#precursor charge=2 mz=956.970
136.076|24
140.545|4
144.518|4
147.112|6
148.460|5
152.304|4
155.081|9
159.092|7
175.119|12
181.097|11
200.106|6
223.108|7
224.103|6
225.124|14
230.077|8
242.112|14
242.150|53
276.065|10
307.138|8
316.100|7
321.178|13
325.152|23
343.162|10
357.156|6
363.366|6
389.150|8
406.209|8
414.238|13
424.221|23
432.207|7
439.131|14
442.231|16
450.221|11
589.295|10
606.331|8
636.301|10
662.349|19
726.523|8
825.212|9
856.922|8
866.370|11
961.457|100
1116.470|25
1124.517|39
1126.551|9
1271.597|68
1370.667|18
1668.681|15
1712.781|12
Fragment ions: 175.119 [y1+ +R] | 662.349 [y6+] | 961.457 [y9+ +PSD] | 1124.517 [y10+ +Y] | 1271.597 [y11+ +F] | 636.301 [y11++] | 1370.667 [y12+ +V] | 856.922 [y16++] | 442.231 [b5+] | 424.221 [b5-H2O+] | 414.238 [a5+] | 155.081 [int PG] | 224.103 [int PGS-H2O] | 242.112 [int PGS] | 343.162 [int PGST] | 136.076 [Imm-Y]
Leading candidate: SIPGSTVFYPSDAVSTER - 90%
Elemental formula: C84H129N21O30
Calculated mass: 1911.9214 Da
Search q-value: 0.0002
Neutral mass: 1911.925 Da
Order taken from the database: S1-I2, P3-S5, P10-D12, A13-E17

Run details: The sample comes from Elysia crispata. The study characterises the protein composition of mucus secreted by the photosynthetic sea slug Elysia crispata. Mucus was collected from laboratory-reared adults as three pooled samples (seven animals each) to assess sampling reproducibility and annotate mucus protein functions. Experimental condition: material: mucus; time: adult. Digestion was done with trypsin. Spectra were recorded on Q Exactive using HCD fragmentation.